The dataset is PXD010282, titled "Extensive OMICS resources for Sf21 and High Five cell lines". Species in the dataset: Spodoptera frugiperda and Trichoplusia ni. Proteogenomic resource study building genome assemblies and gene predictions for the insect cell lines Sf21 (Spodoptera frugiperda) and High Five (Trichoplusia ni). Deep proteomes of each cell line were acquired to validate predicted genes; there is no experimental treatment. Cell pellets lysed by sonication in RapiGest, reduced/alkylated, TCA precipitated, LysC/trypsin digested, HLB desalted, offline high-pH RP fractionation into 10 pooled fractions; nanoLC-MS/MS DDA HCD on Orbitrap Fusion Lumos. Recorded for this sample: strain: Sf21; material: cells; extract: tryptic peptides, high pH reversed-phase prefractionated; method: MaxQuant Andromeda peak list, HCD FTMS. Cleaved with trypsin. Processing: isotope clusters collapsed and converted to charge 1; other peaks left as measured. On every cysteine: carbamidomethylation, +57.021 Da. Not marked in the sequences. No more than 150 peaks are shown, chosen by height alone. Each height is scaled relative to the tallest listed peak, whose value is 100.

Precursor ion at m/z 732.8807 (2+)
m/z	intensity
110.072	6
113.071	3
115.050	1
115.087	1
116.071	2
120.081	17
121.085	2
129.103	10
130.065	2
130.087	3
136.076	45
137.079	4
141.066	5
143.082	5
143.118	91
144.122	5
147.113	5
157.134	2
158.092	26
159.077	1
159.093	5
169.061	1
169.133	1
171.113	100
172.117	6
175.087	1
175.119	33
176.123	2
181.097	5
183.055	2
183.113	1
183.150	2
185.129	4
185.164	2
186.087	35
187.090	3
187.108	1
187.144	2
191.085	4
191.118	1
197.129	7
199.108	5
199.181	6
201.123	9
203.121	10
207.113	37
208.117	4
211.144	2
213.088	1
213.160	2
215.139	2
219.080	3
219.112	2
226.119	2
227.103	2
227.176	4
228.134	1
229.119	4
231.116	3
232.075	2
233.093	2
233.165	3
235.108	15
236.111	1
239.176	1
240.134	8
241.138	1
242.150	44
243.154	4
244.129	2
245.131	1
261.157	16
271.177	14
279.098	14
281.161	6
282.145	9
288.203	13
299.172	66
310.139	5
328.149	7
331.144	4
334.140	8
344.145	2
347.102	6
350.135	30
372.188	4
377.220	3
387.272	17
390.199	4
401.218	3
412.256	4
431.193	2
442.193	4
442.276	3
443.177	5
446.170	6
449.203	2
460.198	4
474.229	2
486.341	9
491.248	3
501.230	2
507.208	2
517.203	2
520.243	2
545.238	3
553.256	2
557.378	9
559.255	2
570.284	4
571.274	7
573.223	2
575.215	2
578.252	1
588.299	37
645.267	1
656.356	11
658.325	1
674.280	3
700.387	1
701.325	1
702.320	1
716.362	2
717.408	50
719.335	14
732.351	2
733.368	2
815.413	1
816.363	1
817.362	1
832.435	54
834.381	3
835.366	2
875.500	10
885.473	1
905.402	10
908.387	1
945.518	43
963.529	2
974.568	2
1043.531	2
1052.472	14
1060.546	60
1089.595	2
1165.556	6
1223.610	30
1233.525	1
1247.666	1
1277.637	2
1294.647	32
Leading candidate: AVAYDIDCAVVLR 99%
PTMs: only the fixed ones | Theoretical neutral mass: 1463.7443 Da | Backbone bonds with an ion: 11 of 12 | Neutral mass: 1463.747 Da
Ion assignments: 136.076 imm(Y), 137.079 imm(Y) isotope, 143.118 a2, 144.122 a2 isotope, 158.092 y1-NH3, 171.113 b2, 172.117 b2 isotope, 175.119 y1, 176.123 y1 isotope, 185.164 int VL-CO, 201.123 int DI-CO, 207.113 int AY-CO, 208.117 int AY-CO isotope, 213.160 int VL, 229.119 int DI, 232.075 int CA, 235.108 int AY, 236.111 int AY isotope, 242.150 b3, 243.154 b3 isotope, 271.177 y2-NH3, 279.098 int YD, 288.203 y2, 331.144 int CAV, 344.145 int DID, 347.102 int DCA, 350.135 int AYD, 387.272 y3, 446.170 int DCAV, 449.203 int VAYD, 486.341 y4, 507.208 int YDID, 520.243 b5, 557.378 y5, 700.387 y6-NH3, 717.408 y6, 815.413 y7-NH3, 832.435 y7, 908.387 b8, 945.518 y8, 1060.546 y9, 1223.610 y10, 1294.647 y11